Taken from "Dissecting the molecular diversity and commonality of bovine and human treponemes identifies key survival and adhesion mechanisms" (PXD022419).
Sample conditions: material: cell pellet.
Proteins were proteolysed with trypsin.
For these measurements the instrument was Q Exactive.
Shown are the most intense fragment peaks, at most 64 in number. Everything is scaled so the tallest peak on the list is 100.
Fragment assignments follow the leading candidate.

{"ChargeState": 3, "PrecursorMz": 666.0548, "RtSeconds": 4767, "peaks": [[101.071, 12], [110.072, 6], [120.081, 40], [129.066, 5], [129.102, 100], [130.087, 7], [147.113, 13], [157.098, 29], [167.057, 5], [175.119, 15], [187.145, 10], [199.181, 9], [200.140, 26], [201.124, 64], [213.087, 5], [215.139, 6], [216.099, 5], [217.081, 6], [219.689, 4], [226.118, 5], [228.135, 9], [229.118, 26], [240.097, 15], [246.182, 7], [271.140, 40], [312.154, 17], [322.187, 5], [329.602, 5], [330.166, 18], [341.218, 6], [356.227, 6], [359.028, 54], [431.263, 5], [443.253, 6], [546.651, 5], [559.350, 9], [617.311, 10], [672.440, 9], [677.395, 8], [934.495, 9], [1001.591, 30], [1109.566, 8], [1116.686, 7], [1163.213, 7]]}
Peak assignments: y1 = 147.113, y2 = 246.182, y4 = 431.263, y5 = 559.350, y6 = 672.440, y9 = 1001.591, b2 = 157.098, b3 = 271.140, y1-NH3 = 130.087, y12-NH3^2 = 677.395, a2 = 129.102, ISE-H2O internal = 312.154, ISE internal = 330.166, NLL internal = 341.218, IKN internal = 356.227, ISEI internal = 443.253, immonium Q = 101.071
Proposed peptides:
1) GVNLLEQQISEIIKNAVK (good)
Calculated monoisotopic mass: 1995.1364 Da | Explained intensity: 47% | Precursor neutral mass: 1995.143 Da